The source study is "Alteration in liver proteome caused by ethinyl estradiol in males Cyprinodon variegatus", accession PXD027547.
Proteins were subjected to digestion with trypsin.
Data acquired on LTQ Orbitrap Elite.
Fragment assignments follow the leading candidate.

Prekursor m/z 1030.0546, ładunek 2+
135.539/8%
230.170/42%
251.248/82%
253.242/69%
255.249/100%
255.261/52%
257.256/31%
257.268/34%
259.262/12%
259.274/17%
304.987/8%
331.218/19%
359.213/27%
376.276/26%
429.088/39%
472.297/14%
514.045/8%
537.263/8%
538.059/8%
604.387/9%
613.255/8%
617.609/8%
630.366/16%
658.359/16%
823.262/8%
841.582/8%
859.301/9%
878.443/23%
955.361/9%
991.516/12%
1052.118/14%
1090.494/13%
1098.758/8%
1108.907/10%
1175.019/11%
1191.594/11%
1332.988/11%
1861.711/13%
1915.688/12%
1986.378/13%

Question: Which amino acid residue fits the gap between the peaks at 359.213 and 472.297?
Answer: Taking the difference yields 113.084, in agreement with leucine or isoleucine (L/I), residue mass 113.084.

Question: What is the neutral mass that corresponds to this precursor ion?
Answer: 2058.095 Da, the result of (m/z minus 1.00728) times 2.

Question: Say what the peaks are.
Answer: y1 +K[+229.1629] 376.276, y3 +EV 604.387, b1 +[+229.1629]-E 359.213, b2 +L 472.297, b4 +GE 658.359, b6 +YG 878.443, a1 331.218, a4 630.366, whole tag 230.170

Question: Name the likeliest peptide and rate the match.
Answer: [+229.1629]-ELGEYGLEAYTEVK[+229.1629]
ID confidence: 99%

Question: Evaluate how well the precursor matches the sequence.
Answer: Theory gives m/z 1030.0536; the error is then +1.0 ppm.